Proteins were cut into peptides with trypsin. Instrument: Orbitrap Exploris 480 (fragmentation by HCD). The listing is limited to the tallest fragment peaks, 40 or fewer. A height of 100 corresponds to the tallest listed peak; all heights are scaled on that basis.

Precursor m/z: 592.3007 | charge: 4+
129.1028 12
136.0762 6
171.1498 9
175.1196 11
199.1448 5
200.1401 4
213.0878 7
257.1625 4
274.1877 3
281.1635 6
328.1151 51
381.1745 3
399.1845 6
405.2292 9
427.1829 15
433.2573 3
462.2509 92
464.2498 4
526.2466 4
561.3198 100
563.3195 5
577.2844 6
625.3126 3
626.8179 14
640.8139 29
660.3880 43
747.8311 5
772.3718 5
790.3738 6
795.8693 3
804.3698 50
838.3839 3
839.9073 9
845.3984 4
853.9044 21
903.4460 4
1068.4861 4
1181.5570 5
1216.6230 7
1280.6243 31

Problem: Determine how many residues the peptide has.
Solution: 21 residues.

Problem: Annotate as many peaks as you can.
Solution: 175.1196 [y1] | 274.1877 [y2] | 405.2292 [y3] | 462.2509 [y4] | 561.3198 [y5] | 281.1635 [y5(2+)] | 660.3880 [y6] | 200.1401 [b2] | 1181.5570 [b10] | 1280.6243 [b11] | 640.8139 [b11(2+)] | 804.3698 [b14(2+)] | 853.9044 [b15(2+)] | 903.4460 [b16(2+)] | 257.1625 [y2-NH3] | 1216.6230 [b11-CH4SO] | 845.3984 [b15-NH3(2+)] | 171.1498 [internal VV-CO] | 199.1448 [internal VV] | 213.0878 [internal PD] | 328.1151 [internal PDD] | 427.1829 [internal VPDD] | 136.0762 [immonium Y]

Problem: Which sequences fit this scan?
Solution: AKEYM(+15.99)DKGELVPDDVVVGMVR (very high, 99%)

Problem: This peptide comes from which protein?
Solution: Adenylate kinase (adk, A0A1M6DJV5, Desulfofundulus thermosubterraneus), residues 49 to 69.

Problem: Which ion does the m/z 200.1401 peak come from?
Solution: m/z 200.1401: b2, the first 2 residues (AK), charge 1+.